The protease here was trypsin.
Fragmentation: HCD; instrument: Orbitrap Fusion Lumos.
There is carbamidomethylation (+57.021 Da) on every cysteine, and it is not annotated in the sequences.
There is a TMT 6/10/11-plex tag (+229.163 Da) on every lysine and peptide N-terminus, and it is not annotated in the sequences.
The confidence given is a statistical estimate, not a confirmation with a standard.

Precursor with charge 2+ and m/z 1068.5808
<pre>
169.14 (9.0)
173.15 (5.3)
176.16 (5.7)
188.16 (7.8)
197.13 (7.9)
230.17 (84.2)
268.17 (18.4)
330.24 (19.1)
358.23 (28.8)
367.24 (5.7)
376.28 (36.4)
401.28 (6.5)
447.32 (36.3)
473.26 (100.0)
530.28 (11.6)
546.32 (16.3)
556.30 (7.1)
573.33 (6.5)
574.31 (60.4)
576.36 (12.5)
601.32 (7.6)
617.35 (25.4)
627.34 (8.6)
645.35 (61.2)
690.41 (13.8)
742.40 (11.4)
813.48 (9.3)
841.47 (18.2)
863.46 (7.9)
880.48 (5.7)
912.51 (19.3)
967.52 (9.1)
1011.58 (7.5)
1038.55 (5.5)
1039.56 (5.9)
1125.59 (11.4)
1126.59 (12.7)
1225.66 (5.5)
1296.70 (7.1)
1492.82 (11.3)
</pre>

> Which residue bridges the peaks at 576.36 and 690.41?
A gap of 114.05 fits asparagine (N), residue mass 114.04.

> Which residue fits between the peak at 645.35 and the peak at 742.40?
The match is proline (P): gap 97.05, residue mass 97.05.

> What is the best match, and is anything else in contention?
{"QDTAPVAVSASW(+3.99)NEAK": 0.90}

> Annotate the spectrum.
- 169.14: internal PV-CO
- 197.13: internal PV
- 230.17: cleaved tag
- 268.17: internal APV
- 330.24: a1
- 358.23: b1
- 367.24: internal PVAV
- 376.28: y1
- 447.32: y2
- 473.26: b2
- 546.32: a3
- 556.30: b3-H2O
- 574.31: b3
- 576.36: y3
- 617.35: a4
- 627.34: b4-H2O
- 645.35: b4
- 690.41: y4
- 742.40: b5
- 813.48: a6
- 841.47: b6
- 863.46: y5-NH3
- 880.48: y5
- 912.51: b7
- 967.52: y6
- 1011.58: b8
- 1038.55: y7
- 1039.56: y7 isotope
- 1125.59: y8
- 1126.59: y8 isotope

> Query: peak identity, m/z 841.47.
The peak at m/z 841.47 is the ion b6, which here means the first 6 residues (QDTAPV), charge 1+.

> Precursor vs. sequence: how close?
The m/z calculates to 1068.5705, so the error is +9.6 ppm.